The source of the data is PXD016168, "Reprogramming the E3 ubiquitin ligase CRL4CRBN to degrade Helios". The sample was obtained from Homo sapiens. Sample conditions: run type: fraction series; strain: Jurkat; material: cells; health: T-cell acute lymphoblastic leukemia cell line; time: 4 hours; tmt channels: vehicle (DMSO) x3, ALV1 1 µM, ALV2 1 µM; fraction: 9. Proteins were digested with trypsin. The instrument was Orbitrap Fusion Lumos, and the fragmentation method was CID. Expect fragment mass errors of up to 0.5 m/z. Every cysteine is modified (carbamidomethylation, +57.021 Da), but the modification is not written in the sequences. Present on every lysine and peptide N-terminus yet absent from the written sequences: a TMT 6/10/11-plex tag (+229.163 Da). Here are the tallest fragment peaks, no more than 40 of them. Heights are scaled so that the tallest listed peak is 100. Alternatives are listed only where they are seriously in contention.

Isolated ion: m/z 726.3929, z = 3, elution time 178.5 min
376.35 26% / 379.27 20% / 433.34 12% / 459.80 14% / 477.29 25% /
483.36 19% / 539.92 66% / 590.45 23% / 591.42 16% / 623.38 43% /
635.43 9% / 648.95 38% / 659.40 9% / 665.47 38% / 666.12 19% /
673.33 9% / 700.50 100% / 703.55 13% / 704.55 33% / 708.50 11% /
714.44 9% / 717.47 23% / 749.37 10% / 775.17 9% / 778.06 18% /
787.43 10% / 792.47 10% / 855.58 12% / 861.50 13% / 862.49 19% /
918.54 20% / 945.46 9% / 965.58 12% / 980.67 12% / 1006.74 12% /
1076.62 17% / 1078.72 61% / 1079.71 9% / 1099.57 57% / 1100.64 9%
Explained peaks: 623.38 y5 | 945.46 y9 | 1099.57 y11 +PG | 700.50 b5 | 965.58 b8 +PPA | 1078.72 b9 +L | 539.92 b9 2+ | 665.47 b12 2+ +PGP | 778.06 b15 2+ +PGA | 1079.71 b9 M+1 | 1100.64 y11 M+1
Rank 1: TVQAAPPALPGPPGAPVNMY
Confidence: 90%
Precursor error: +0.7 ppm
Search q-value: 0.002
Protein: Protein transport protein Sec16A (SEC16A, O15027)
Measured neutral mass: 2176.157 Da
Order taken from the database: T1-A5, P6-A8, P10-G11, P13-A15, P16-Y20